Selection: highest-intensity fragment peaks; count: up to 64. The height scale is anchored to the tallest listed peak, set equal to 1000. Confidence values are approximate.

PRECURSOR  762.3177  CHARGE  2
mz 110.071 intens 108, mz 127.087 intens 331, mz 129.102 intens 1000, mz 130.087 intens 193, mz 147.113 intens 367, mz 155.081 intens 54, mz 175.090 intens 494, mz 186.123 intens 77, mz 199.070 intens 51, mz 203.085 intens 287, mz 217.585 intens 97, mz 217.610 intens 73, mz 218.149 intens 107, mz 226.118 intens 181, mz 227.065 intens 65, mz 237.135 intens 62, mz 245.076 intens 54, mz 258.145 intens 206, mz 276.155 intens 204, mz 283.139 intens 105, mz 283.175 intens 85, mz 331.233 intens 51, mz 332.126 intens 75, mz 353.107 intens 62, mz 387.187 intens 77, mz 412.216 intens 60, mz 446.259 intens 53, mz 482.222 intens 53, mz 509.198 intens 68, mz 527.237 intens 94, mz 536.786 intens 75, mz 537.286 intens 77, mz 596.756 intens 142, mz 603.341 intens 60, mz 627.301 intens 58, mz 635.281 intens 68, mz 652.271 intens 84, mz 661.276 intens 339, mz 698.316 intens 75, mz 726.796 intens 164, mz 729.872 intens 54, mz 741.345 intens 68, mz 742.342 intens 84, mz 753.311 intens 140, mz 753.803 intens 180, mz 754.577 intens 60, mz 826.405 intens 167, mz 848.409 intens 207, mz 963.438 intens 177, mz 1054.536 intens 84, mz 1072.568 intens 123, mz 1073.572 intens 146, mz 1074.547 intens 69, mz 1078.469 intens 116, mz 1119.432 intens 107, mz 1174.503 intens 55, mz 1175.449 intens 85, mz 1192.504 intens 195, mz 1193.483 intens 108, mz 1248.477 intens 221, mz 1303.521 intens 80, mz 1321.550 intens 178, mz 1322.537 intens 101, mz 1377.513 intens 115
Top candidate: AMENDDGRTEEEK
Reliability: very strong, 99%
PTMs: none | Theoretical neutral mass: 1522.6206 Da | Precursor error: +0.2 ppm | Explained intensity: 62% | Bond coverage: 10 of 12 | Taxon: Mus musculus
Interpreted peaks: 129.102 y1-18 | 175.090 a2 | 147.113 y1 | 661.276 y11^2+ | 203.085 b2 | 1248.477 b11 | 848.409 y7 | 258.145 y2-18 | 276.155 y2 | 1192.504 y10 | 130.087 y1-17 | 753.803 precursor-17^2+ | 1321.550 y11 | 963.438 y8 | 726.796 y12^2+ | 596.756 y10^2+ | 753.311 precursor-18^2+ | 1078.469 y9 | 1377.513 b12 | 1119.432 b10 | 652.271 y11-18^2+ | 1303.521 y11-18 | 387.187 y3-18 | 332.126 b3 | 635.281 y5 | 1174.503 y10-18 | 482.222 y8^2+

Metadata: Organism of origin: Mus musculus. Conditions of this sample: strain: NRAS-mutated mouse melanoma cells; material: cultured melanoma cells; medium: HAM F-12 with 10% fetal bovine serum; extract: anti-ARAF immunoprecipitation, on-bead tryptic digest. Digestion enzyme: trypsin. Note that the data were acquired on Q Exactive HF-X with HCD fragmentation.